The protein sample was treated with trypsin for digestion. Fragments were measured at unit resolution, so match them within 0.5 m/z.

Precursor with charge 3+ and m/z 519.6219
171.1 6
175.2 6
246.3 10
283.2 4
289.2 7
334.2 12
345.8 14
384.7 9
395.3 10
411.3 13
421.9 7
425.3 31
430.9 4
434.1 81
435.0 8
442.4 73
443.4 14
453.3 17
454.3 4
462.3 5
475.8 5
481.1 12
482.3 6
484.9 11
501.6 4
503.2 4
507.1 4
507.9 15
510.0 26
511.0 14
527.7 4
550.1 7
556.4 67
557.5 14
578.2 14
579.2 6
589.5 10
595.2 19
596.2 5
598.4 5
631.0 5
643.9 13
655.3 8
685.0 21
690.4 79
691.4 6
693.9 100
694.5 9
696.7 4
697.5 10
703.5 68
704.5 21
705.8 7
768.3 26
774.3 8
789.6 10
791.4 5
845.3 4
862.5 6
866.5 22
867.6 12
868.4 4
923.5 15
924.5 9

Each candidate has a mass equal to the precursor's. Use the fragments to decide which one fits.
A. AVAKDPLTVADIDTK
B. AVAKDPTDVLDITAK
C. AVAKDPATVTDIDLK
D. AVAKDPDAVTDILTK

AVAKDPDAVTDILTK, option D. Looking at matched b and y ions, we get 6 for A, 4 for B, 5 for C and 17 for D.

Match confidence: confident
Assigned peaks:
693.9 y13 2+
434.1 b9 2+
690.4 y6
425.3 b9-H2O 2+
768.3 b8
685.0 y13-H2O 2+
345.8 y6 2+
484.9 b10 2+
789.6 y7
589.5 y5
395.3 y7 2+
384.7 b8 2+
655.3 b13 2+
171.1 b2
691.4 y6 13C
430.9 y8 2+